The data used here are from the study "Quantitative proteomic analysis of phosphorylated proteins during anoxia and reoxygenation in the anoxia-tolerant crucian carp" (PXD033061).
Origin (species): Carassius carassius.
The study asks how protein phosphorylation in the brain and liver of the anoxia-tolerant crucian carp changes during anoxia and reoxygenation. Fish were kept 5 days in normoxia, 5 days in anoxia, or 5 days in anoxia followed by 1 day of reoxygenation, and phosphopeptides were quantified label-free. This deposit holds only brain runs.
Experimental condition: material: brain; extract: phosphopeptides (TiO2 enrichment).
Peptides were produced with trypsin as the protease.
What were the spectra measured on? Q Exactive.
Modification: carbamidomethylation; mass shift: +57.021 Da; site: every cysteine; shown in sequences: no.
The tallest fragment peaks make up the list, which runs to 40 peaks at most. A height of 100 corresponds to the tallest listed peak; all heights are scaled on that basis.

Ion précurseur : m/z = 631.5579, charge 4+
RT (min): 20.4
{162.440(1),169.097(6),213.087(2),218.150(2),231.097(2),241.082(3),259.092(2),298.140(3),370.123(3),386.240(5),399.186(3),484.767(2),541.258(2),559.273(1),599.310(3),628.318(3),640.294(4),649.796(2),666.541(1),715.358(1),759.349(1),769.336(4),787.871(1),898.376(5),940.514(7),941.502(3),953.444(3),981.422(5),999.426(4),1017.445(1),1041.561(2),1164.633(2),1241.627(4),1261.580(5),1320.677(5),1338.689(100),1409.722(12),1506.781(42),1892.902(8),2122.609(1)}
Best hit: EEEAKAEETPAPAETPKAEEPAAK
Probability: 0.90
Mass error: +0.0 ppm
Explained intensity: 82%
Order not fixed by the main ion series: E3-T9, A13-E14, P16-K17, A18-E20, P21-A22, A23-K24
Peak labels:
mz,ion
169.097,internal PA
218.150,y2
231.097,a2
241.082,b2-18
259.092,b2
298.140,internal PAE
370.123,b3-18
386.240,y4
399.186,internal ETPA
640.294,b6-18
715.358,y7
769.336,b7-18
898.376,b8-18
940.514,y9
999.426,b9-18
1017.445,b9
1041.561,y10
1241.627,y12
1320.677,y13-18
1338.689,y13
1409.722,y14
1506.781,y15